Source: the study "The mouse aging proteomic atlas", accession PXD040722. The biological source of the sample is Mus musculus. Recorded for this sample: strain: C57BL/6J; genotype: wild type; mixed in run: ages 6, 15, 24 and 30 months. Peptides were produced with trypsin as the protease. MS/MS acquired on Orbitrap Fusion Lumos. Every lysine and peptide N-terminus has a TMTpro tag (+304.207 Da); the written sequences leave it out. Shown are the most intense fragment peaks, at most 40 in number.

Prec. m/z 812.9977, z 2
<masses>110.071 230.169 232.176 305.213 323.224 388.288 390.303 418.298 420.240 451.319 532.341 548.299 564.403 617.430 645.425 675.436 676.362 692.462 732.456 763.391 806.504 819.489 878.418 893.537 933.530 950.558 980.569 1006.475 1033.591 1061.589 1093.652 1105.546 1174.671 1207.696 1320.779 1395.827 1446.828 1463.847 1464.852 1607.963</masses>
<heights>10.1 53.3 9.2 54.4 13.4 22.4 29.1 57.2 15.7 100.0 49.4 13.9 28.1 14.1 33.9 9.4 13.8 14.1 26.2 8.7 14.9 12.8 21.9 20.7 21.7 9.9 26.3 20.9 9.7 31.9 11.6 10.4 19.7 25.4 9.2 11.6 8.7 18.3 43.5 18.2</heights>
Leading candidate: LNLSSNQLK
ID confidence: 99%
Also possible: -
Precursor mass error: +0.2 ppm
Explained intensity: 65%
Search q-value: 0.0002
Protein match: Leucine-rich repeat-containing protein 40 (Lrrc40, Q9CRC8)
Position in protein: 202-210
Measured neutral mass: 1623.981 Da
Fragment matches:
305.213  tag ion
390.303  a1
418.298  b1
451.319  y1
532.341  b2
564.403  y2
617.430  a3
645.425  b3
675.436  y3-17
692.462  y3
732.456  b4
806.504  y4
819.489  b5
893.537  y5
933.530  b6
980.569  y6
1033.591  a7
1061.589  b7
1093.652  y7
1174.671  b8
1207.696  y8